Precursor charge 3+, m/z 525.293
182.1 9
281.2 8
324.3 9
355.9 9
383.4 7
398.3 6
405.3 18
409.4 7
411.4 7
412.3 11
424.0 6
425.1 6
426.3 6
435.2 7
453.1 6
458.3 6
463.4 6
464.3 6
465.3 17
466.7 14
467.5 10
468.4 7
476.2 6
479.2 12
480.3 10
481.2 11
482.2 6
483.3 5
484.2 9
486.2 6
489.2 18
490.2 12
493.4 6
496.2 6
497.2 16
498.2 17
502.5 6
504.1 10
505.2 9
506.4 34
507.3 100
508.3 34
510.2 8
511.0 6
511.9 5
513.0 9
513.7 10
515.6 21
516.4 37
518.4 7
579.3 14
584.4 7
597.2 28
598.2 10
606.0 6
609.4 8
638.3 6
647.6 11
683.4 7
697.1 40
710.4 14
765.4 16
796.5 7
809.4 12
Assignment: LSPAEVLVWGLQVY
Assignment confidence: 90%
Mods: none | Bond coverage: 7 of 13 | Neutral mass: 1572.857 Da | Order not shown by the fragments: L1-E5, G10-Q12
Fragment assignments: y1 (182.1), y2 (281.2), y5 (579.3), y6 (765.4), b5 (498.2), b6 (597.2), b7 (710.4), b7++ (355.9), b8 (809.4), b8++ (405.3), b12++ (647.6), b13++ (697.1), b6 isotope (598.2)

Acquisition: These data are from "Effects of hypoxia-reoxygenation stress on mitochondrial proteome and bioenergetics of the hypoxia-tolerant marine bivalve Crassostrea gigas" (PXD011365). Sample source (organism): Magallana gigas. Recorded for this sample: material: gill mitochondria; extract: phosphoprotein-enriched mitochondrial proteins. Protein cleavage by trypsin. Low-resolution MS/MS; allow 0.5 m/z on fragment masses.